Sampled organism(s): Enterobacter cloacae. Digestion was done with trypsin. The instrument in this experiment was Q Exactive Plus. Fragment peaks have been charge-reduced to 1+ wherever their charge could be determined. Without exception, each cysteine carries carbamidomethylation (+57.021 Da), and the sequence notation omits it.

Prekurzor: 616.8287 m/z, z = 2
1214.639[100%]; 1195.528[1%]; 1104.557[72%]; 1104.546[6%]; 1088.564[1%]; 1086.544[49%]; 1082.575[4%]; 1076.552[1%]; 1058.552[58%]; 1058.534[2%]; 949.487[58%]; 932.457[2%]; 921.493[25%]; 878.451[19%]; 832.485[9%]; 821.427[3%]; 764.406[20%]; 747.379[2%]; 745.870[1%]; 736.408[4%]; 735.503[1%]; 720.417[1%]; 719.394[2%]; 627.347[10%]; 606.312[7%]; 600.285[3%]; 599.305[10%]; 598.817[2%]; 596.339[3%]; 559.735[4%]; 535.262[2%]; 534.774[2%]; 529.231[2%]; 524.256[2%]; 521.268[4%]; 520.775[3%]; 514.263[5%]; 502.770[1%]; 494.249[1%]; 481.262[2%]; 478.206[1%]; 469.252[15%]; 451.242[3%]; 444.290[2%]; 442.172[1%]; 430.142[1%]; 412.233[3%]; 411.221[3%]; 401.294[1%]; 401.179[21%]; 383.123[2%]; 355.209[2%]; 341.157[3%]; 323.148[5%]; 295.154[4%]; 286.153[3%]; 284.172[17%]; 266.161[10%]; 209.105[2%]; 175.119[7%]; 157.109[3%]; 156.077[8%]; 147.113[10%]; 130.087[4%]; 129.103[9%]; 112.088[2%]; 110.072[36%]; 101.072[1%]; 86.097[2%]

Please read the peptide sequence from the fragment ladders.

Precursor m/z 616.8287, charge 2+, neutral mass 1231.643 Da.

For the y series, read from the C-terminus and start from water plus a proton (19.018):
y1 147.113: +128.095 = K
y2 284.172: +137.059 = H
y3 355.209: +71.037 = A
y4 412.233: +57.024 = G
y5 469.252: +57.019 = G
y6 606.312: +137.060 = H
y7 719.394: +113.082 = L/I
y8 832.485: +113.091 = L/I
y10 1076.552: +244.067 = perhaps D + E (order unknown)
Intact peptide (MH+) less the final y ion: 156.10 = R

Reading the b ions from the N-terminus, with a proton (1.007) as the start:
b2 286.153: +285.146 = perhaps E + R, or V + W (order unknown)
b3 401.179: +115.026 = D
b4 514.263: +113.084 = L/I
b5 627.347: +113.084 = L/I
b6 764.406: +137.059 = H
b7 821.427: +57.021 = G
b8 878.451: +57.024 = G
b9 949.487: +71.036 = A
b10 1086.544: +137.057 = H
How far from the last b ion to MH+ minus water? 128.10 = K

From b 286.153, y 1076.552 and the neutral mass: 129.05 = E

matched_peptide = REDLLHGGAHK; calculated_mass = 1231.642 Da. Note that the steps do not separate L from I.

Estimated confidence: 0.99
Matched peaks: 147.113 y1, 284.172 y2, 355.209 y3, 412.233 y4, 469.252 y5, 606.312 y6, 719.394 y7, 832.485 y8, 1076.552 y10, 286.153 b2, 401.179 b3, 514.263 b4, 627.347 b5, 764.406 b6, 821.427 b7, 411.221 b7^2+, 878.451 b8, 949.487 b9, 1086.544 b10, 129.103 y1-18, 130.087 y1-17, 266.161 y2-18, 1058.534 y10-18, 747.379 b6-17, 932.457 b9-17, 534.774 b10-18^2+, 535.262 b10-17^2+, 736.408 a6, 921.493 a9, 1058.552 a10, 209.105 int. AH, 323.148 int. HGGA, 86.097 imm L/I, 110.072 imm H, 112.088 imm R-17